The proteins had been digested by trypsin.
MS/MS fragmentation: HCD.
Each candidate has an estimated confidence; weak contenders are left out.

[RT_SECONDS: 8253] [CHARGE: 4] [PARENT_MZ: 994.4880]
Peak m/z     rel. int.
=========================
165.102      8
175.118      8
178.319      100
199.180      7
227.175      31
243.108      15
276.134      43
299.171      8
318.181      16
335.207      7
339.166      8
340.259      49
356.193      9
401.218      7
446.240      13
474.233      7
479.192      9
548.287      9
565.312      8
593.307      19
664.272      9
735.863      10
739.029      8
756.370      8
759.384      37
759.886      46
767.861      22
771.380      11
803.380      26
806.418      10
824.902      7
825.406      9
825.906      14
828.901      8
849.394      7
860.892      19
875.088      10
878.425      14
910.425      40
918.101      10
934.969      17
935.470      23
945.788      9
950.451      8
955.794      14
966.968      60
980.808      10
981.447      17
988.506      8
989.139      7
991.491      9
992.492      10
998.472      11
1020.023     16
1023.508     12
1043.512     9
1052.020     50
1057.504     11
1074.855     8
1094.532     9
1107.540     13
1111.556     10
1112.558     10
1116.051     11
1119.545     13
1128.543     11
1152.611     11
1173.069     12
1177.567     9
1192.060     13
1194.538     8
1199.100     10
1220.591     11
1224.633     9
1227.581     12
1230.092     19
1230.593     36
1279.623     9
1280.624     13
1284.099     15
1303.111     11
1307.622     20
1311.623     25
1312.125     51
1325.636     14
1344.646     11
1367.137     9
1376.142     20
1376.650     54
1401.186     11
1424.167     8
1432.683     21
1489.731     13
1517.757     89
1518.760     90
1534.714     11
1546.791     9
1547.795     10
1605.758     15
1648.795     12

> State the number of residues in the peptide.
Residue count: 36.

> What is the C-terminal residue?
Lysine, symbol K.

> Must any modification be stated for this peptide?
Yes, it carries oxidation on M35.

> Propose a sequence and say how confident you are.
GLFQFYGNALLEYNNQGIIVDAPKDESGDRAEVGM(+15.99)K
Conf.: 0.99

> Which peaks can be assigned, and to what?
{"243.108": "internal-GNA", "299.171": "internal-NAL", "318.181": "b3", "356.193": "internal-GNAL", "446.240": "b4", "565.312": "a5", "593.307": "b5", "735.863": "y14-64^2", "756.370": "b6", "767.861": "y14^2", "771.380": "y15-64^2", "803.380": "y15^2", "806.418": "y7", "860.892": "y16^2", "878.425": "y17-64^2", "910.425": "y17^2", "934.969": "y18-64^2", "935.470": "y18-64^2 iso1", "966.968": "y18^2", "981.447": "b9-17", "998.472": "b9", "1020.023": "y20-64^2", "1023.508": "y19^2", "1043.512": "y20-17^2", "1052.020": "y20^2", "1094.532": "b10-17", "1107.540": "y21-17^2", "1111.556": "b10", "1112.558": "b10 iso1", "1116.051": "y21^2", "1173.069": "y22^2", "1194.538": "y11", "1224.633": "b11", "1230.092": "y23^2", "1230.593": "y23^2 iso1", "1279.623": "y24-64^2", "1303.111": "y24-17^2", "1311.623": "y24^2", "1312.125": "y24^2 iso1", "1325.636": "p^3", "1367.137": "y25-18^2", "1376.142": "y25^2", "1376.650": "y25^2 iso1", "1424.167": "y26-17^2", "1432.683": "y26^2", "1534.714": "y14", "1605.758": "y15"}